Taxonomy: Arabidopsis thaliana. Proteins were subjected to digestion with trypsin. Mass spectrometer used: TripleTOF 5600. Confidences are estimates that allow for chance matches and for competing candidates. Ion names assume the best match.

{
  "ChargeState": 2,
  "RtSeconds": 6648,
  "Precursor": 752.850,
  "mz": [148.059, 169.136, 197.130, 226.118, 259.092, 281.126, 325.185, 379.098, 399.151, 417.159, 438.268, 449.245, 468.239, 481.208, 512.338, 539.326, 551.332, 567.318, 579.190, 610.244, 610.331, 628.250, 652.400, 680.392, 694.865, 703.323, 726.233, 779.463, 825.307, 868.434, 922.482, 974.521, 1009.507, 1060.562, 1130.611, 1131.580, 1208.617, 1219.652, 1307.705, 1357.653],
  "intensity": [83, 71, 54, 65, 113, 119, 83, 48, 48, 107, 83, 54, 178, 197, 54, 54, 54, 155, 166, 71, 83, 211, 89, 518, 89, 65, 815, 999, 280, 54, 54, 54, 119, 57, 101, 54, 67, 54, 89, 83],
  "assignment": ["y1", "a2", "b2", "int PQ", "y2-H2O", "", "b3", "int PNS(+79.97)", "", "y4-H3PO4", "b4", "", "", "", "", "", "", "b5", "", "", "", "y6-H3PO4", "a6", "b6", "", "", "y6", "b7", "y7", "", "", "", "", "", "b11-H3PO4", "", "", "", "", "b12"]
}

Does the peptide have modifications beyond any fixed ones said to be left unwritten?
Yes, it is modified: phosphorylation on S10.

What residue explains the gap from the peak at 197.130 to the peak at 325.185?
A residue mass of 128.059, that of glutamine (Q), matches the observed gap of 128.055.

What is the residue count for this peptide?
It has 13 residues.

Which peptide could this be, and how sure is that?
VPQLEIVPNS(+79.97)AEE [confident]

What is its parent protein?
Alpha-S1-casein (CSN1S1, P02662, Bos taurus), residues 121 to 133.

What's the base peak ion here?
The signal at m/z 779.463 is annotated b7: the first 7 residues (VPQLEIV), charge 1+.

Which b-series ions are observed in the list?
b2, b3, b4, b5, b6, b7 and b12.

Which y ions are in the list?
y1, y6 and y7.